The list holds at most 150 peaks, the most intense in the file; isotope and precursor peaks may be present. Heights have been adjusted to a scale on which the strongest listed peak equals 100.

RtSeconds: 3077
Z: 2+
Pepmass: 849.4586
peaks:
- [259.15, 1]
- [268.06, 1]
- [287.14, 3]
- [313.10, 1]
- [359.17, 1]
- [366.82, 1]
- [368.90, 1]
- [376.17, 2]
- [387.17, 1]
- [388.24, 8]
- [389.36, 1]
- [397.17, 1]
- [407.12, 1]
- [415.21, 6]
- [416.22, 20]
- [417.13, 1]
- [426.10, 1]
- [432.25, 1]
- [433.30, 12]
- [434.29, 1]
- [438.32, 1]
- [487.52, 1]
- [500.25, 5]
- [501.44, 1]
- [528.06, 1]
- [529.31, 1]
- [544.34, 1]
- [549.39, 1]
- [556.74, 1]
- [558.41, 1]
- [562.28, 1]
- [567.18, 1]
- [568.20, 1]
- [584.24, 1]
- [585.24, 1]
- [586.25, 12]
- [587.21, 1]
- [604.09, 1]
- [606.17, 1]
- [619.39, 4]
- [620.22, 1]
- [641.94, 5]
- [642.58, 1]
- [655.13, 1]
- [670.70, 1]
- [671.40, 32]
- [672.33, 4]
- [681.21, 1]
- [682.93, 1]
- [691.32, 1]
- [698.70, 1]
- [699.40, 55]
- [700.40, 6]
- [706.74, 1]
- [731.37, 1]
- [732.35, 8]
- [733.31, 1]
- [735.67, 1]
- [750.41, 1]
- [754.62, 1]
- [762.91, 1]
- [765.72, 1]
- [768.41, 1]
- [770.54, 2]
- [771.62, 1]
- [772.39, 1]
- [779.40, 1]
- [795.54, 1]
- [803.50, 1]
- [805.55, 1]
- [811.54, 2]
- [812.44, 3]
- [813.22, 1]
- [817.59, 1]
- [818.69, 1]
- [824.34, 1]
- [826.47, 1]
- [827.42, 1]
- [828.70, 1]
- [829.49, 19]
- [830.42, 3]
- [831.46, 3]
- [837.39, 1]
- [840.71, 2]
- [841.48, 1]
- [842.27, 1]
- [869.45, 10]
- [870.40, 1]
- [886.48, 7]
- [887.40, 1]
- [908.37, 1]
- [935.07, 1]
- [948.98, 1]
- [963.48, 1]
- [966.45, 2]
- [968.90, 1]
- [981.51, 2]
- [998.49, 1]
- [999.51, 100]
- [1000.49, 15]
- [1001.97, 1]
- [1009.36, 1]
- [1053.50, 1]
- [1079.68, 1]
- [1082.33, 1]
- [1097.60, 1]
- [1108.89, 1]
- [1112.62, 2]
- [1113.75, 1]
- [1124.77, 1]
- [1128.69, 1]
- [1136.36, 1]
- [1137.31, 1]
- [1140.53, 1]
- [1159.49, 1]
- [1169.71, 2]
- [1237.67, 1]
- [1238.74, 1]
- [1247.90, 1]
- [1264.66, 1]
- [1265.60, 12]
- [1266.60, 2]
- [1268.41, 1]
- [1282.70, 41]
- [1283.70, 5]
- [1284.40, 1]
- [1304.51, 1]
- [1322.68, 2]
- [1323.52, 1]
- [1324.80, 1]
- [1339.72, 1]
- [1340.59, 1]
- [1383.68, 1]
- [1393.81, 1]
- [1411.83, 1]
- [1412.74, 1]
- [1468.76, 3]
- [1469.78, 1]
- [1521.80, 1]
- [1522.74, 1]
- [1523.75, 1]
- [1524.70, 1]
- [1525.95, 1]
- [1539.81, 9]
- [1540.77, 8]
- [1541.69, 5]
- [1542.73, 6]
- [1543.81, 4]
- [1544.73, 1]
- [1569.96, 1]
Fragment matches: 287.14 (b1), 376.17 (y1), 388.24 (a2), 416.22 (b2), 417.13 (b2 13C), 433.30 (y2), 434.29 (y2 13C), 500.25 (y8++), 586.25 (b4), 587.21 (b4 13C), 619.39 (y4), 620.22 (y4 13C), 641.94 (y11++), 671.40 (a5), 699.40 (b5), 700.40 (b5 13C), 732.35 (y5), 733.31 (y5 13C), 829.49 (y6), 830.42 (y6 13C), 869.45 (b7), 870.40 (b7 13C), 886.48 (y7), 887.40 (y7 13C), 966.45 (b8), 981.51 (y8-H2O), 999.51 (y8), 1000.49 (y8 13C), 1112.62 (y9), 1113.75 (y9 13C), 1265.60 (b11), 1266.60 (b11 13C), 1282.70 (y11), 1283.70 (y11 13C)
Call: (+229.16)-GEP(+15.99)GLP(+15.99)GPP(+15.99)GEGK(+229.16)
Confidence: strong, 90%
Mods: a TMT 6/10/11-plex tag on the N-terminus, oxidation on P3, oxidation on P6, oxidation on P9 and a TMT 6/10/11-plex tag on K13
Error: -0.7 ppm
Share of listed intensity explained: 78%
Protein: Collagen alpha-2(VIII) chain (Col8a2, P25318)
Location: 480-492
Protein's organism: Mus musculus
Neutral mass: 1696.903 Da
Order not shown by the fragments: P3-G4, G10-E11

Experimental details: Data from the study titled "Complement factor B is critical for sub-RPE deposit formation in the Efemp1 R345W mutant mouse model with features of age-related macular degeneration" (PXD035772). Sample: Mus musculus. Digestion was done with trypsin. Measured on Orbitrap Fusion Lumos (CID). Low-resolution MS/MS; allow 0.5 m/z on fragment masses.